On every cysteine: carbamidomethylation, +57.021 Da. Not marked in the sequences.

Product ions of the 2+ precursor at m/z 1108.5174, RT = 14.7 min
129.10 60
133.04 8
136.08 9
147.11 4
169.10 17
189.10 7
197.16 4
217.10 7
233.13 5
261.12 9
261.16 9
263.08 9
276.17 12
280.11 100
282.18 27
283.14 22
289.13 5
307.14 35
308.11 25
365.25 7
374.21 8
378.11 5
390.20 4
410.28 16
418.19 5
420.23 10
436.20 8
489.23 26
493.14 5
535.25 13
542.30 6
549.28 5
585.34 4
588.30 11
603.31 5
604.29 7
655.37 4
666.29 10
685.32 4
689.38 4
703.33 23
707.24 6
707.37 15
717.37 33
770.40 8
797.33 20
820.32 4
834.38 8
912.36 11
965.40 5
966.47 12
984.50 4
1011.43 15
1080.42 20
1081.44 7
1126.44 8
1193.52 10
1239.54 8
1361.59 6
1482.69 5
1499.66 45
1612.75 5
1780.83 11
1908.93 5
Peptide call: CFKPALPYLDVDMMDICK 99%
Modified residues: only the fixed ones | Chemical formula: C98H154N22O28S4 | Calculated mass: 2215.0186 Da | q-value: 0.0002 | Order taken from the database: C1-F2, P4-A5, P7-Y8, L9-D10
Matched peaks: 280.11: a2, 129.10: y1-H2O, 1499.66: y12, 307.14: y2, 717.37: b6, 282.18: int. PAL, 489.23: int. PYLD, 308.11: b2, 703.33: int. PYLDVD, 797.33: y6, 169.10: int. PA, 410.28: int. KPAL, 1011.43: y8, 535.25: y4, 276.17: int. FK, 912.36: y7, 588.30: int. PYLDV, 1780.83: y15, 420.23: y3, 666.29: y5, 261.12: int. PY, 136.08: Imm-Y, 436.20: b3, 133.04: a1, 374.21: int. LPY, 1239.54: y10, 604.29: b5, 542.30: int. PALPY, 233.13: int. PY-CO, 1612.75: y13, 289.13: y2-H2O, 418.19: b3-H2O, 378.11: int. DMM, 1908.93: y16, 493.14: int. DMMD, 603.31: b10^2, 147.11: y1, 689.38: a6

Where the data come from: The proteins had been digested by trypsin. Spectra were acquired on Orbitrap Fusion Lumos.